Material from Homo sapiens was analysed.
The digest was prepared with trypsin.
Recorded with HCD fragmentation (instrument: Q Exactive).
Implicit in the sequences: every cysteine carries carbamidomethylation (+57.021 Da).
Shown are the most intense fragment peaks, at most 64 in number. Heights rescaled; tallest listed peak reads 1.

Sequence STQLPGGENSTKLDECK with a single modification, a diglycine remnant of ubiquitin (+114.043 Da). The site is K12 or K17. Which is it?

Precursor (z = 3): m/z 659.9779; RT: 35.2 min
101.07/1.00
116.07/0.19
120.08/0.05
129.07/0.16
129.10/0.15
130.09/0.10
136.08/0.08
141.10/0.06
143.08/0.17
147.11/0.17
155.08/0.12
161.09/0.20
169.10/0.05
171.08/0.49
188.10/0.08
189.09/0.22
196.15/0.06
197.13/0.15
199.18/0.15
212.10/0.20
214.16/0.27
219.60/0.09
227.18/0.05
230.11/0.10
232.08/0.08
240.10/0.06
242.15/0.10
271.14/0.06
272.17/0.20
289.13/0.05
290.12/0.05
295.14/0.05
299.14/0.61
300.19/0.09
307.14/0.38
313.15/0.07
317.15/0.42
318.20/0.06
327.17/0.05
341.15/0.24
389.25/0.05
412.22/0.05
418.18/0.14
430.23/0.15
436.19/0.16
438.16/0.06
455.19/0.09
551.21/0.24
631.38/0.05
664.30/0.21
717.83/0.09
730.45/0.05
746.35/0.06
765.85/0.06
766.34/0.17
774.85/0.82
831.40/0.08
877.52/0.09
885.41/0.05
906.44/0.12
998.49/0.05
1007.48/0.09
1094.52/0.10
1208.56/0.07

Localization to K12 is in line with y2+ at 307.14, y4+ at 551.21 and y5+ at 664.30; localization to K17 is not. Localized to K12: STQLPGGENSTK(gg)LDECK.

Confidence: 0.99
Assigned peaks:
Q immonium: 101.07
y1-H2O+: 129.10
y1-NH3+: 130.09
y1+: 147.11
int PG: 155.08
a2+: 161.09
b2-H2O+: 171.08
b2+: 189.09
int PGG: 212.10
int QL-CO: 214.16
int TQ: 230.11
int QL: 242.15
y2-H2O+: 289.13
y2-NH3+: 290.12
b3-H2O+: 299.14
y2+: 307.14
b3+: 317.15
int PGGE: 341.15
b4-H2O+: 412.22
y3-H2O+: 418.18
b4+: 430.23
y3+: 436.19
int PGGEN: 455.19
y4+: 551.21
y5+: 664.30
y13-H2O++: 765.85
y13-NH3++: 766.34
y13++: 774.85
y14++: 831.40
y6+: 906.44
y7+: 1007.48
y8+: 1094.52
y9+: 1208.56